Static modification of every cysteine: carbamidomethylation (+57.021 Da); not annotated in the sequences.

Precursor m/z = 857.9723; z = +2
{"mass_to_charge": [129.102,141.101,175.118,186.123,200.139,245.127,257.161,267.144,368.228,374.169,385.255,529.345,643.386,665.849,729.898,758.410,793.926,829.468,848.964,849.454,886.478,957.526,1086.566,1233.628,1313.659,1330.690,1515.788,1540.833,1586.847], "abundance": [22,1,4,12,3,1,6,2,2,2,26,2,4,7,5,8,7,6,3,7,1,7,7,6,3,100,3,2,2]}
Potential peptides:
1. KAGKPFEQWNGALLR - 0.99
Molecular formula: C79H123N23O20
Theoretical neutral mass: 1713.9315 Da
Share of listed intensity explained: 90%
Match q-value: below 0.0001
Residues whose order the peaks leave open: G11-L14
Annotation: 175.118 -> y1, 186.123 -> internal GK, 200.139 -> b2, 245.127 -> internal PF, 257.161 -> b3, 368.228 -> b4-NH3, 374.169 -> internal PFE, 385.255 -> b4, 529.345 -> y5, 643.386 -> y6, 665.849 -> y11(2+), 729.898 -> y12(2+), 758.410 -> b7, 793.926 -> y14(2+), 829.468 -> y7, 848.964 -> precursor-H2O(2+), 849.454 -> precursor-NH3(2+), 886.478 -> b8, 957.526 -> y8, 1086.566 -> y9, 1233.628 -> y10, 1313.659 -> y11-NH3, 1330.690 -> y11, 1515.788 -> y13, 1540.833 -> b14, 1586.847 -> y14

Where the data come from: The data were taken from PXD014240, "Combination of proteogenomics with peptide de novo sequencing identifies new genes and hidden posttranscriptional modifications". Origin (species): Sordaria macrospora. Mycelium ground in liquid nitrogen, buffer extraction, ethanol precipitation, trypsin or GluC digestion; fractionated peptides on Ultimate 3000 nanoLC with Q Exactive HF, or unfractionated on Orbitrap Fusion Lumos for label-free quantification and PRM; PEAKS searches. The sample: strain: R19027 (wild type); genotype: wild type; genome: PRJNA391581; material: mycelium; time: 7 days; medium: BMM liquid medium; method: trypsin digestion, pH 8. Protease: trypsin.